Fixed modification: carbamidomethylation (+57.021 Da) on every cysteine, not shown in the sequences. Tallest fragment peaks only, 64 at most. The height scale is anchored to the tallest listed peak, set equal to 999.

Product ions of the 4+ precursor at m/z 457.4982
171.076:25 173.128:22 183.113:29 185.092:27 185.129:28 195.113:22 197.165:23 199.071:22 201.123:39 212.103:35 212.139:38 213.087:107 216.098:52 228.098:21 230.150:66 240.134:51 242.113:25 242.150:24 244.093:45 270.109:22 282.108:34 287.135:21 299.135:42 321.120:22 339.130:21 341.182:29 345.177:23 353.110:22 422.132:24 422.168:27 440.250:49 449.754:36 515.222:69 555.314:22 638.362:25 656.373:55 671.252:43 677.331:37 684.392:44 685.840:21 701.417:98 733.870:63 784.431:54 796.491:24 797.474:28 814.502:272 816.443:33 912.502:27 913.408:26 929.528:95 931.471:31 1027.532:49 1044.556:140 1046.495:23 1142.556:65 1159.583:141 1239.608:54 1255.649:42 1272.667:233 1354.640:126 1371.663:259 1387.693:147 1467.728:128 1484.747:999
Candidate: LTKPDIDDDQRRKNL
Certainty: 99%
Modifications: none; Elemental formula: C76H131N25O27; Matched intensity: 65%; Bond coverage: 7 of 14; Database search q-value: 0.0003; Source protein: Probable delta-1-pyrroline-5-carboxylate synthase (alh-13, P54889); Location: 193-207; Taxon: Caenorhabditis elegans; Neutral mass: 1825.964 Da
Fragment ions: 814.502 y6, 929.528 y7, 1044.556 y8, 1159.583 y9, 1272.667 y10, 1387.693 y11, 1484.747 y12, 555.314 b5, 797.474 y6-17, 912.502 y7-17, 1027.532 y8-17, 1142.556 y9-17, 1255.649 y10-17, 685.840 y11-17^2+, 1467.728 y12-17, 733.870 y12-18^2+, 185.092 internal PD-28, 212.139 internal TK-18, 213.087 internal PD, 216.098 internal DQ-28, 230.150 internal TK, 244.093 internal DQ, 341.182 internal KPD, 515.222 internal DDQR, 671.252 internal PDIDDD

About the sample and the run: The sample comes from Caenorhabditis elegans. Experimental condition: strain: syp-4::ha(ie29); gfp::cosa-1(meIs8); genotype: HA-tagged SYP-4, GFP-tagged COSA-1; material: meiotic nuclei from germline; time: young adult (48 hours after L1); medium: peptone-enriched nematode growth medium with E. coli OP50; treatment: bait: anti-HA antibody (SYP-4::HA); extract: anti-HA immunoprecipitation, in-gel digestion. The enzyme used for digestion was chymotrypsin.